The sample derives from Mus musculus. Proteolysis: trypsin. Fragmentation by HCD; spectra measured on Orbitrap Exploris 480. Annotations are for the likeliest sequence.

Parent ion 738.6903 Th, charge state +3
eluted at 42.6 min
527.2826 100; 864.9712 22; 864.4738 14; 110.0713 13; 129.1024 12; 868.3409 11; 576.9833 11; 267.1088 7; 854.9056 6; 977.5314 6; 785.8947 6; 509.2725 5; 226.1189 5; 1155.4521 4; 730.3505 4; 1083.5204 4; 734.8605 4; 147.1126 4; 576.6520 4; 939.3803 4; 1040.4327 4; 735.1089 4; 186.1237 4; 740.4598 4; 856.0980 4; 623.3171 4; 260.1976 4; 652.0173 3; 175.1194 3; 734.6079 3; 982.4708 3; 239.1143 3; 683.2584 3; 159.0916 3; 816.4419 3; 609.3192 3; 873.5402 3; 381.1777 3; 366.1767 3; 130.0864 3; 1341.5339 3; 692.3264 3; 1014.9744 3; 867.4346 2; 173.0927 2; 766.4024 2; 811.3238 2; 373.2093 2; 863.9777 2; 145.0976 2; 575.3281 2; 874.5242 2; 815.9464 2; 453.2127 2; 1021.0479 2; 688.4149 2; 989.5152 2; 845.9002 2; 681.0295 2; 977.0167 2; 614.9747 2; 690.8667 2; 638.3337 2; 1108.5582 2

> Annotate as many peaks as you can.
imm H 110.0713
imm W 159.0916
y1 175.1194
b2 186.1237
y3 453.2127
y5 683.2584
b14(2+) 766.4024
y6 811.3238
y7 868.3409
b8 873.5402
y8 939.3803
y17(2+) 1014.9744
y9 1040.4327
y10 1155.4521
y11 1341.5339

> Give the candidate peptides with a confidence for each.
GKPVHLQIWDTAGQDDYDR
Assignment confidence: 0.99
Lower-ranked matches: none close

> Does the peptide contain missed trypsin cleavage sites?
None present.

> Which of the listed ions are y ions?
y1, y3, y5, y6, y7, y8, y9, y10, y11 and y17.

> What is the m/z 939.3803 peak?
m/z 939.3803 is due to y8, that is, the last 8 residues (AGQDDYDR), charge 1+.